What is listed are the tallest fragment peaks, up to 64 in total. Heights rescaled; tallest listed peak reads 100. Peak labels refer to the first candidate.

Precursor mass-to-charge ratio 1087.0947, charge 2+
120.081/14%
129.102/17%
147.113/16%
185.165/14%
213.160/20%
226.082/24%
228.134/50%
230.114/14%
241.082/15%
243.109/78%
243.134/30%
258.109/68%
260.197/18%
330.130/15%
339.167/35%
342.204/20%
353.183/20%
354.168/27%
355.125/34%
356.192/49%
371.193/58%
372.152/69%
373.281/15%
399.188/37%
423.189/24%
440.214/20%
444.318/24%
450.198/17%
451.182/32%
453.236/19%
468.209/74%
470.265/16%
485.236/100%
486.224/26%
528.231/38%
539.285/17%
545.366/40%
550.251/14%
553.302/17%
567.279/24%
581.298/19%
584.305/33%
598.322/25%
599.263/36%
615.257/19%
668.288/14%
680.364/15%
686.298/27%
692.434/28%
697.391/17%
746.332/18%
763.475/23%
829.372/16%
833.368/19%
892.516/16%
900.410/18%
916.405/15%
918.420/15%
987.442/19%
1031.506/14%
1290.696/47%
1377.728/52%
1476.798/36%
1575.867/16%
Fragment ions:
mz,ion
147.113,y1
260.197,y2
373.281,y3
444.318,y4
545.366,y5
692.434,y6
763.475,y7
892.516,y8
1290.696,y12
1377.728,y13
1476.798,y14
1575.867,y15
228.134,b2
356.192,b3
485.236,b4
598.322,b5
697.391,b6
129.102,y1-H2O
339.167,b3-NH3
468.209,b4-NH3
581.298,b5-NH3
680.364,b6-NH3
185.165,internal-LV-CO
213.160,internal-LV
230.114,internal-QE-CO
243.109,internal-NQ
243.134,internal-EL
258.109,internal-QE
330.130,internal-AEE
342.204,internal-ELV
353.183,internal-QEL-H2O
371.193,internal-QEL
372.152,internal-NQE
399.188,internal-PTAE
470.265,internal-QELV
528.231,internal-PTAEE
120.081,imm F
Candidates:
* LNQELVVSPTAEEAFTALLK, probability 0.99
Modified residues: none; Elemental formula: C98H161N23O32; Mass error: +3.2 ppm; Cleavages seen: 15 of 19; Protein match: Proline--tRNA ligase (proS, Q73KJ8); Location: 100-119; Taxon: Treponema denticola; Observed mass: 2172.175 Da; Residues whose order the peaks leave open: L1-N2, P9-E12

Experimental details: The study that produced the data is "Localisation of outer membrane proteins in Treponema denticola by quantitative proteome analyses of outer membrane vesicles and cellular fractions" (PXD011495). Sample organism: Treponema denticola ATCC 35405. Recorded for this sample: strain: ATCC 35405. The peptides result from digestion with trypsin. Precursors were fragmented using HCD; instrument: Q Exactive.